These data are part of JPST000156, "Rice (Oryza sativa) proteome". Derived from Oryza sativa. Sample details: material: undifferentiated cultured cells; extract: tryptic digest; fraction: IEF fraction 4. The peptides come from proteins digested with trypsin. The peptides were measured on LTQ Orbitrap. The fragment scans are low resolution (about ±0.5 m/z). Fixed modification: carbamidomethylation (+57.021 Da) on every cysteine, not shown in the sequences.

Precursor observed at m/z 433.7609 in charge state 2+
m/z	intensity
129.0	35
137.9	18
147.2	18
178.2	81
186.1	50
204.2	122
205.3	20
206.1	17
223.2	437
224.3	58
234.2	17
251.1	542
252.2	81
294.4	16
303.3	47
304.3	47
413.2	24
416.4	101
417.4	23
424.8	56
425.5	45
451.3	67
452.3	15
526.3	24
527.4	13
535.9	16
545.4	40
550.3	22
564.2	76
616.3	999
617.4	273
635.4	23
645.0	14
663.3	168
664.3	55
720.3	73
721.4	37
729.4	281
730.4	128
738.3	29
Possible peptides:
1. HIAELVGK (near certain, 99%)
Mods: none
Precursor error: +5.9 ppm
Matched intensity: 87%
Annotated peaks: 129.0 (y1-18), 186.1 (y2-18), 204.2 (y2), 223.2 (a2), 251.1 (b2), 303.3 (y3), 416.4 (y4), 417.4 (y4+i), 424.8 (prec-18^2), 451.3 (b4), 452.3 (b4+i), 545.4 (y5), 564.2 (b5), 616.3 (y6), 617.4 (y6+i), 635.4 (a6), 663.3 (b6), 664.3 (b6+i), 720.3 (b7), 721.4 (b7+i), 729.4 (y7), 730.4 (y7+i)